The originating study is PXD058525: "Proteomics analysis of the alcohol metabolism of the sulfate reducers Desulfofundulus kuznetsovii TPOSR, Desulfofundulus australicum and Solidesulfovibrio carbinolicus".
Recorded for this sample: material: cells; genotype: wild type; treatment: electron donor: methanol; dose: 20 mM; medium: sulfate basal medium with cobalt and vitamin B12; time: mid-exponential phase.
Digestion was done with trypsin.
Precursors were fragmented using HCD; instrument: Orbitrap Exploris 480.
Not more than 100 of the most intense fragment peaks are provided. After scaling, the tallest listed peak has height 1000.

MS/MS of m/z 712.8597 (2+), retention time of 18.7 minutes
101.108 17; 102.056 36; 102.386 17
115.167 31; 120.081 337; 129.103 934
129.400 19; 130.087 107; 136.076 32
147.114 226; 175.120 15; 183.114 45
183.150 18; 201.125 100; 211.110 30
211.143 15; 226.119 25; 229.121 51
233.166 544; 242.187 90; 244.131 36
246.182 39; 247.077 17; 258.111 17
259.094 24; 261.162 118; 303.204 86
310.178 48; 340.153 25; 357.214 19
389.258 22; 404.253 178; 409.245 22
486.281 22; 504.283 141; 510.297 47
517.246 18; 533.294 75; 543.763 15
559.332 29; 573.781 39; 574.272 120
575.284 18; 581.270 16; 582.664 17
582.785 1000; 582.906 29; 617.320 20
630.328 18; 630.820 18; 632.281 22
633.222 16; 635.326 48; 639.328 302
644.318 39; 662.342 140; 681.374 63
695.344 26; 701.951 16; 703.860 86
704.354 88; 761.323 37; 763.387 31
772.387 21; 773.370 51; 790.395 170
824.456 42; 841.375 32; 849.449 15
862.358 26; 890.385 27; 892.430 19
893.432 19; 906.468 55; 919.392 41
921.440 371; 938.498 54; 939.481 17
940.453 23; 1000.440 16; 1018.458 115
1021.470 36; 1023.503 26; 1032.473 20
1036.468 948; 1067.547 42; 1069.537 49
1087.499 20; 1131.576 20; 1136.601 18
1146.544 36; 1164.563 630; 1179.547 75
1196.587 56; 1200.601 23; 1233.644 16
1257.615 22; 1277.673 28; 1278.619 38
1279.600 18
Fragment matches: 101.108: Imm-K, 102.056: Imm-E, 120.081: Imm-F, 129.103: y1-H2O, 130.087: y1-NH3, 147.114: y1, 233.166: a2, 242.187: internal LK, 244.131: internal KD, 246.182: y2, 247.077: internal DM, 258.111: internal QE, 259.094: internal EE, 261.162: b2, 303.204: y3, 357.214: internal LKD, 389.258: b3, 404.253: y4, 504.283: b4, 533.294: y5, 573.781: y10-H2O++, 574.272: y10-NH3++, 581.270: b10-H2O++, 582.785: y10++, 617.320: b5-H2O, 630.328: y11-H2O++, 630.820: y11-NH3++, 635.326: b5, 639.328: y11++, 662.342: y6, 703.860: p-H2O++, 704.354: p-NH3++, 763.387: b6, 772.387: y7-H2O, 773.370: y7-NH3, 790.395: y7, 892.430: b7, 893.432: b7 isotope, 921.440: y8, 1018.458: y9-H2O, 1021.470: b8, 1036.468: y9, 1146.544: y10-H2O, 1164.563: y10, 1179.547: b10, 1278.619: b11
Proposed peptides: {"FLKDMQEETGVK": "almost certain"}
Modifications: none | Calculated monoisotopic mass: 1423.7017 Da | Mass error: +2.2 ppm | Matched intensity: 82% | Bonds covered: 11 of 11 | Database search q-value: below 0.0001 | Protein: ABC transporter substrate-binding protein (C3Y92_10905, A0A4P6HKE9) | Position in protein: 166-177 | Precursor neutral mass: 1423.705 Da | Residues the ladder does not order: none
Probably mixed in: APSTYGGGLSVSSSR, 2+, precursor 713.36. Ions: 175.120: y1, 849.449: y9, 906.468: y10, 1069.537: y11, 1257.615: y13